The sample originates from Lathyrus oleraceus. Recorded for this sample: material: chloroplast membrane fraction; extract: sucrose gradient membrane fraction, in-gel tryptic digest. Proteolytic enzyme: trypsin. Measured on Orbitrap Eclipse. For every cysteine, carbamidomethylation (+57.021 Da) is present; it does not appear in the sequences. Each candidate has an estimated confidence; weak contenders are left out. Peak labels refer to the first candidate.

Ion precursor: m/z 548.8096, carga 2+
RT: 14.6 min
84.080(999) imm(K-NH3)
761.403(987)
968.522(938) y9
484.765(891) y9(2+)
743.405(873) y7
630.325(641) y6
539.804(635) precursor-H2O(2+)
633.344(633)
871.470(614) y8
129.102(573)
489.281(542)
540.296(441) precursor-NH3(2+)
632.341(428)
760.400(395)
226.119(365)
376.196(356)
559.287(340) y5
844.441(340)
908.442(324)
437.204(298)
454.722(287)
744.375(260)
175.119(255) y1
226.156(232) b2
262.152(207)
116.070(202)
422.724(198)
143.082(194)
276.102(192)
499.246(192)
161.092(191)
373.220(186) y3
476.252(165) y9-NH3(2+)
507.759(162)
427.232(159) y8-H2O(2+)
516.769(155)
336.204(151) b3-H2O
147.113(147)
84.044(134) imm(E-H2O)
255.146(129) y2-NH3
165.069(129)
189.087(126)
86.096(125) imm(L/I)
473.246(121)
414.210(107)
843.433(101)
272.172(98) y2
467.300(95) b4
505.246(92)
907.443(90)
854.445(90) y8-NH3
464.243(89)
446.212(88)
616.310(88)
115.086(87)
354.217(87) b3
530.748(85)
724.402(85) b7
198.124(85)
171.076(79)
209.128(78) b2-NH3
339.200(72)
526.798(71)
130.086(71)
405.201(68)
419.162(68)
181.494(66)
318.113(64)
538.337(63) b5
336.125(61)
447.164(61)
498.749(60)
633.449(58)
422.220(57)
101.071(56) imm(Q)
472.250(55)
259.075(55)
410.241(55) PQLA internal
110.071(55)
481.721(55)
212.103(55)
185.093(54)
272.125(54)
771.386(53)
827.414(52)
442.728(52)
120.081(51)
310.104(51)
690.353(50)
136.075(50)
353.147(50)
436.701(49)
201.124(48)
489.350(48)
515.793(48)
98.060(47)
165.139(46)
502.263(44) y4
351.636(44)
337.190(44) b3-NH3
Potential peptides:
1) KPQLAGETPR (almost certain, 99%)
Chemical formula: C47H81N15O15
Monoisotopic mass: 1095.6037 Da
Mass error: +0.9 ppm
Matched intensity: 44%
Backbone bonds with an ion: 9 of 9
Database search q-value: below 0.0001
From protein: Septum site-determining protein minD chloroplastic (KIW84_012691, A0A9D5GWZ4)
Species: Pisum sativum